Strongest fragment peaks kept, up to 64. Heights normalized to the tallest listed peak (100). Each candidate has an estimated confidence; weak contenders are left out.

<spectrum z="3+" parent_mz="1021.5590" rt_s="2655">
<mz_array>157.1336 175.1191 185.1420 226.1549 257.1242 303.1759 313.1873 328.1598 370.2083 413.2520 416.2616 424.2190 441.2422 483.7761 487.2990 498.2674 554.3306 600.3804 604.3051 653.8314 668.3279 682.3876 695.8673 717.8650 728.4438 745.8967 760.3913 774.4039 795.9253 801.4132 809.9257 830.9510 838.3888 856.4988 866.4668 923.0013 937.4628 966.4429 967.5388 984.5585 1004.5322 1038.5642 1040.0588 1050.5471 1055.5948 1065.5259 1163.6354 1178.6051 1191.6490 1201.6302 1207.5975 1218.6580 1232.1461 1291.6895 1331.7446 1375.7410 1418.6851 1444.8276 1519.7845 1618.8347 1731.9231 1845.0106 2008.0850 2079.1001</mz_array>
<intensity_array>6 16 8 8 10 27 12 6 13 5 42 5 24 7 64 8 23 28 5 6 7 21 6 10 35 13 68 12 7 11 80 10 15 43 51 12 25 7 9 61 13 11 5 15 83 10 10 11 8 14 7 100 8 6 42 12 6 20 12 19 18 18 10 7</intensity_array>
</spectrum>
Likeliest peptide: AIQGAIQPKPEQEEVLLYAQQQIALQR (99%)
Molecular formula: C136H224N38O42
Calculated monoisotopic mass: 3061.6560 Da
Bonds covered: 19 of 26
Stretches of unproven order: A1-Q3, P8-E13
Fragment matches:
  175.12 y1
  303.18 y2
  416.26 y3
  487.30 y4
  600.38 y5
  728.44 y6
  856.50 y7
  984.56 y8
  1055.59 y9
  1218.66 y10
  1331.74 y11
  1444.83 y12
  1375.74 y24++
  313.19 b3
  370.21 b4
  441.24 b5
  554.33 b6
  682.39 b7
  695.87 b13++
  1519.78 b14
  760.39 b14++
  1618.83 b15
  809.93 b15++
  1731.92 b16
  866.47 b16++
  1845.01 b17
  923.00 b17++
  2008.09 b18
  1004.53 b18++
  2079.10 b19
  1040.06 b19++
  1232.15 b22++
  967.54 y8-NH3
  1038.56 y9-NH3
  1201.63 y10-NH3
  424.22 b5-NH3
  801.41 b15-NH3++
  157.13 a2
  413.25 a5
  226.15 int PK
  257.12 int QQ
  328.16 int AQQ
  498.27 int QQQI

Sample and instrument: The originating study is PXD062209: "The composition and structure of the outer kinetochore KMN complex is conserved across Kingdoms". The specimen is from Arabidopsis thaliana. Recorded for this sample: material: cell suspension culture; extract: GSrhino affinity purification, on-bead digest. Protein digestion was performed with trypsin. The mass spectrometer was Q Exactive.